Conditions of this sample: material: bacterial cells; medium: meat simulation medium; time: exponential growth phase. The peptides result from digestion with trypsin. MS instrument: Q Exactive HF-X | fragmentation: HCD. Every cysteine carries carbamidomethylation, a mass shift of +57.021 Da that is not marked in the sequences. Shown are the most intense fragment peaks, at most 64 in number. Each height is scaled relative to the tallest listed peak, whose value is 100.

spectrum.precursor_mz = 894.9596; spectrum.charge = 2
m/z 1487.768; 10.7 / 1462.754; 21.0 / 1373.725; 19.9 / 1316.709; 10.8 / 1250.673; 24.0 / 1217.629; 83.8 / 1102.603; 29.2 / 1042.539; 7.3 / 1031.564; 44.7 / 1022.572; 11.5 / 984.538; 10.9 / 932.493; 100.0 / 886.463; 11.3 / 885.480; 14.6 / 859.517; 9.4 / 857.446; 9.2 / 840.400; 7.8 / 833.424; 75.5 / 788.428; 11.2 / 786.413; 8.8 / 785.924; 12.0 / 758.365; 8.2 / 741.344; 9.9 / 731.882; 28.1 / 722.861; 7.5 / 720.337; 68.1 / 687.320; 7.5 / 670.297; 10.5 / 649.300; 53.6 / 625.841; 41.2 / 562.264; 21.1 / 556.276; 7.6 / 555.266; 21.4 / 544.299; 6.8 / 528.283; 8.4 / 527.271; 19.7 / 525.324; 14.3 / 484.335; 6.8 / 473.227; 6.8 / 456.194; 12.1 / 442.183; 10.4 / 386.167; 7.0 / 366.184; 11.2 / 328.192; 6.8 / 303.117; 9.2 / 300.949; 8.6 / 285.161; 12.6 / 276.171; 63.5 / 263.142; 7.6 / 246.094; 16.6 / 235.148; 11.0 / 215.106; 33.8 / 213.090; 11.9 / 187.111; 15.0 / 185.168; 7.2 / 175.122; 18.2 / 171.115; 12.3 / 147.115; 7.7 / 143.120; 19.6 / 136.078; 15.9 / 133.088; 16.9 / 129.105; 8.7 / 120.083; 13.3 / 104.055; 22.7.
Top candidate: GIMNGVDAVVLASGNDTR
Confidence: very high
Monoisotopic mass: 1787.8836 Da
Error: +11.8 ppm
Backbone bonds with an ion: 14 of 17
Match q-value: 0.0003
Neutral mass: 1787.905 Da
Order not shown by the fragments: G1-I2, G14-D16
Peak assignments:
y1	175.122
y2	276.171
y5	562.264
y6	649.300
y7	720.337
y8	833.424
y9	932.493
y10	1031.564
y11	1102.603
y12	1217.629
y13	1316.709
y14	1373.725
y15	1487.768
b2	171.115
b5	473.227
b7	687.320
b8	758.365
y17-H2O++	857.446
b5-NH3	456.194
b6-NH3	555.266
b7-NH3	670.297
b9-NH3	840.400
a2	143.120
internal VD-CO	187.111
internal VD	215.106
internal MN	246.094
internal MNG	303.117
imm M	104.055